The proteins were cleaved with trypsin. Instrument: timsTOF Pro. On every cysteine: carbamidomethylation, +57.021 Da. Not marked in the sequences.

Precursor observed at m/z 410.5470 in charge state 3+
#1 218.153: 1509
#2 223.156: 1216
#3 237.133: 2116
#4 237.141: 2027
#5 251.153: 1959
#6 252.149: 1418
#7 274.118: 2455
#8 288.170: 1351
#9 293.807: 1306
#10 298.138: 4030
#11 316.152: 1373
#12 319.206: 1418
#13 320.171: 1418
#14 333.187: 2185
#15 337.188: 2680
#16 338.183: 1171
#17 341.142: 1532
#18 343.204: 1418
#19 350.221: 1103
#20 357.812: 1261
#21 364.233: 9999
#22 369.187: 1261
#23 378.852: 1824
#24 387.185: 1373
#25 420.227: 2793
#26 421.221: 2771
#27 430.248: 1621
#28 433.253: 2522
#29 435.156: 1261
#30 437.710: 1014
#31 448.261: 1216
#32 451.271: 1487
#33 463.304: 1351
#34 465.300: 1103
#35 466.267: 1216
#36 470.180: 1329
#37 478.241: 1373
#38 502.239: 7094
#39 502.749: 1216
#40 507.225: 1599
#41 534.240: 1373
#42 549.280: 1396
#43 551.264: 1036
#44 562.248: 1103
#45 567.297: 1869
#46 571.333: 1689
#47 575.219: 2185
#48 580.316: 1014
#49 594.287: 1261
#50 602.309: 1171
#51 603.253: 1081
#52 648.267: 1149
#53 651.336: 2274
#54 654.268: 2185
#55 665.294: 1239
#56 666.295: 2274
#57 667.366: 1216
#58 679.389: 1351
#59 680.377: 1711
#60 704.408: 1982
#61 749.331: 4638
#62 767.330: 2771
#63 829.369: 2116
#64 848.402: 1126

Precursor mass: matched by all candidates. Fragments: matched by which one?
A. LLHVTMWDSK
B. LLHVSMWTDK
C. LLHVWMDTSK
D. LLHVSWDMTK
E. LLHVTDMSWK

LLHVTDMSWK, listed as E. Matched fragment ions of the b and y series: 5 for A, 4 for B, 4 for C, 4 for D and 9 for E.

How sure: 99%
Peak labels:
333.187  y2
420.227  y3
551.264  y4
666.295  y5
767.330  y6
502.239  y8++
364.233  b3
463.304  b4
679.389  b6
534.240  y4-NH3
749.331  y6-H2O
848.402  y7-H2O
298.138  internal VTD-H2O
316.152  internal VTD
320.171  internal HVT-H2O
338.183  internal HVT
350.221  internal LHV
435.156  internal TDMS
451.271  internal LHVT